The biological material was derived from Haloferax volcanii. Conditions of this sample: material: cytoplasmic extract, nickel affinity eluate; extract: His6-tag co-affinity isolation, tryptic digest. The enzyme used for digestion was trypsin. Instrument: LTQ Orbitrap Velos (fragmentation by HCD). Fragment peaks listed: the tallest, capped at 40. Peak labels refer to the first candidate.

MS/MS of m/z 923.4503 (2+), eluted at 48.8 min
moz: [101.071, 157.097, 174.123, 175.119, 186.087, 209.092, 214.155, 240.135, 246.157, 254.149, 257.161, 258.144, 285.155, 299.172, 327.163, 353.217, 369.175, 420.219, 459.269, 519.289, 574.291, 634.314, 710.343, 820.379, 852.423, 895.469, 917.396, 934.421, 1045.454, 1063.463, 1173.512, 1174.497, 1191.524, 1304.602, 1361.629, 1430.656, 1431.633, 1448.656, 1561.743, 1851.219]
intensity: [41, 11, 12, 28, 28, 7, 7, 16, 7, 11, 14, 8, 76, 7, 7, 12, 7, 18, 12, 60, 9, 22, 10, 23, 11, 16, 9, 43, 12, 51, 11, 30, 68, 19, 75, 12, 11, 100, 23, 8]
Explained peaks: y1 (175.119), y2 (246.157), y4 (420.219), y5 (519.289), y6 (634.314), y8 (820.379), y9 (934.421), y10 (1063.463), y11 (1191.524), y12 (1304.602), y13 (1361.629), y14 (1448.656), y15 (1561.743), b2 (157.097), b3 (285.155), y9-NH3 (917.396), y10-H2O (1045.454), y11-H2O (1173.512), y11-NH3 (1174.497), y14-H2O (1430.656), y14-NH3 (1431.633), a3 (257.161), int GQ (186.087), int LSG-H2O (240.135), int LSG (258.144), int GQL (299.172), Imm-Q (101.071)
Leading candidate: VGQLSGIQENGEDVSSAR
Certainty: 0.99
Next best: none
Modifications: none; Calculated mass: 1844.8864 Da; Mass error: -0.2 ppm; Bond coverage: 14 of 17; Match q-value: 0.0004; Source protein: Probable translation initiation factor IF-2 (infB, A0A8T5C3N7); Location: 515-532; Organism: Haloferax volcanii; Neutral mass: 1844.886 Da